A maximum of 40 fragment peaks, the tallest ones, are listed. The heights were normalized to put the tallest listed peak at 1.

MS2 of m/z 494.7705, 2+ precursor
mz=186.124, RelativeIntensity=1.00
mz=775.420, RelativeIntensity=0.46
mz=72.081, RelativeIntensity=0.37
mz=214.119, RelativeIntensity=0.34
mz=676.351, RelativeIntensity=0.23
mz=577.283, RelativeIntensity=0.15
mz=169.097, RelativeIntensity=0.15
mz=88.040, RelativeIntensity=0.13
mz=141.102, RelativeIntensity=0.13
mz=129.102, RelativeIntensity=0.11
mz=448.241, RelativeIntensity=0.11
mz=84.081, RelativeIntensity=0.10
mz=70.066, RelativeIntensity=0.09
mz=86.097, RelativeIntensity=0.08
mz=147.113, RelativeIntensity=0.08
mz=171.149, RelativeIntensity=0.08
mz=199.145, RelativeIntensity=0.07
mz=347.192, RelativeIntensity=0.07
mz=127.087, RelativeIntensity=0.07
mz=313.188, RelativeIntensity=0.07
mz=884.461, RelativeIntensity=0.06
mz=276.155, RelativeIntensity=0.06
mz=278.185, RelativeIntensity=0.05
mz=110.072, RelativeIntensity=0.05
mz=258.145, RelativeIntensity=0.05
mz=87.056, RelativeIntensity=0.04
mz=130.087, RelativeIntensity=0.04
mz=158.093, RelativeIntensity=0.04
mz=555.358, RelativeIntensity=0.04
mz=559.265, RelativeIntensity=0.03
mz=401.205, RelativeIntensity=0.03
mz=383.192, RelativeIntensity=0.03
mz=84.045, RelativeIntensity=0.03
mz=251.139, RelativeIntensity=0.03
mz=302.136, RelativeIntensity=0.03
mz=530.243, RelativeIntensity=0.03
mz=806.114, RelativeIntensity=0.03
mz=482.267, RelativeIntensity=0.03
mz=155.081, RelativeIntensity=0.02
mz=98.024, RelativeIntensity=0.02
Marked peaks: 147.11 (y1+ +K) | 276.16 (y2+ +E) | 347.19 (y3+ +A) | 448.24 (y4+ +T) | 577.28 (y5+ +E) | 676.35 (y6+ +V) | 775.42 (y7+ +V) | 214.12 (b2+ +NV) | 313.19 (b3+ +V) | 129.10 (y1-H2O+) | 130.09 (y1-NH3+) | 258.15 (y2-H2O+) | 87.06 (a1+) | 186.12 (a2+) | 171.15 (int. VV-CO) | 199.15 (int. VV) | 302.14 (int. ETA) | 401.21 (int. VETA) | 72.08 (imm(V)) | 84.05 (imm(E-H2O)) | 84.08 (imm(K-NH3))
Best candidate: NVVVETAEK
Conf.: 99%
PTMs: none
Formula: C42H73N11O16
Precursor error: +2.8 ppm
Matched intensity: 76%
Protein: Pyruvate, phosphate dikinase (ppdK, B0MAG9)
Protein positions: 719-727
Neutral mass: 987.526 Da

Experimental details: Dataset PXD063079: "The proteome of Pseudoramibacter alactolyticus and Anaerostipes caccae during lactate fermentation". Species listed for the study: Anaerostipes caccae and Pseudoramibacter alactolyticus. Recorded for this sample: material: cells; time: mid-exponential phase. Digestion protease: trypsin. Peptides were fragmented with HCD and the spectra were recorded on Q Exactive.